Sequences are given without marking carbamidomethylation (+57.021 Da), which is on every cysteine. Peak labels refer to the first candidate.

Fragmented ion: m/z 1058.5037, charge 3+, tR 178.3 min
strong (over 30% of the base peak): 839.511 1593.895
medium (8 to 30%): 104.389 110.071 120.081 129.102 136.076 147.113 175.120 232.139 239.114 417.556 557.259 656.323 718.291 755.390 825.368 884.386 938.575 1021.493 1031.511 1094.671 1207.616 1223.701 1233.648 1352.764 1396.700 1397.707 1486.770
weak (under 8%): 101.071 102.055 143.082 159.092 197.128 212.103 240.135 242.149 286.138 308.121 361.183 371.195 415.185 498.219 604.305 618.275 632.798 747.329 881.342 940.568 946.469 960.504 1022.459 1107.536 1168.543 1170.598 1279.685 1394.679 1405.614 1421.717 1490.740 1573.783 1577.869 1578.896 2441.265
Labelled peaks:
ion	m/z
immonium Q	101.071
immonium E	102.055
immonium H	110.071
immonium F	120.081
y1+	175.120
y2+	232.139
b2+	239.114
int(IAG)	242.149
y3+	361.183
b4+	498.219
y11++	604.305
y6+	618.275
y7+	747.329
b8+	825.368
y8+	884.386
b10+	1021.493
b11+	1168.543
y11+	1207.616
Matches:
1. HTMQAGQAPVFIAGDANADAPLLHEAADEGR | high, 90%
Matched intensity: 24%; Bonds covered: 12 of 30; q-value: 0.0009; Protein: Pyridine nucleotide-disulfide oxidoreductase (L490_2830, A0ABR4RCD1); Organism: Bordetella bronchiseptica; Neutral mass: 3172.489 Da; Order not shown by the fragments: H1-T2, M3-Q4, A5-A8, P9-V10, I12-A20, P21-L23, A26-D28

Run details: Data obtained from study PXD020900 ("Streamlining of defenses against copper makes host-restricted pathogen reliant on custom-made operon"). The sample derives from Bordetella bronchiseptica. The proteins had been digested by trypsin. Mass spectrometer used: Q Exactive.